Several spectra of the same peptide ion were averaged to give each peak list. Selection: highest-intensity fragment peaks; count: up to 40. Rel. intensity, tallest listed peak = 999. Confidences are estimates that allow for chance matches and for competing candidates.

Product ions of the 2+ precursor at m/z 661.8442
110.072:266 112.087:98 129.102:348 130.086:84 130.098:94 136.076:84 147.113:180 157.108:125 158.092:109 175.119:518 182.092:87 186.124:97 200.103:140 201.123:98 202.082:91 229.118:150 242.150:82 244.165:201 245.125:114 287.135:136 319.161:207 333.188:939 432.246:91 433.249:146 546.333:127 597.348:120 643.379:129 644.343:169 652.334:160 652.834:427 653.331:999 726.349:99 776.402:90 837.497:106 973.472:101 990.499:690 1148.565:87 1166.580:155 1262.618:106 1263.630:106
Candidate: AIGAANVDADHIR (prob. 90%)
Modifications: none
Chemical formula: C55H91N19O19
Monoisotopic mass: 1321.6739 Da
Intensity explained: 36%
Protein: NADH-specific methylglyoxal reductase (ydjG, P77256)
Residues: 165-177
Organism: Escherichia coli
Matched peaks: 110.072 [imm. H], 112.087 [imm. R-NH3], 157.108 [y1-H2O], 158.092 [y1-NH3], 175.119 [y1], 200.103 [int(GAA)], 242.150 [b3], 652.834 [parent-H2O^2], 653.331 [parent-NH3^2], 726.349 [y6], 1148.565 [b12]

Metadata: Derived from Escherichia coli. Fragmentation = HCD.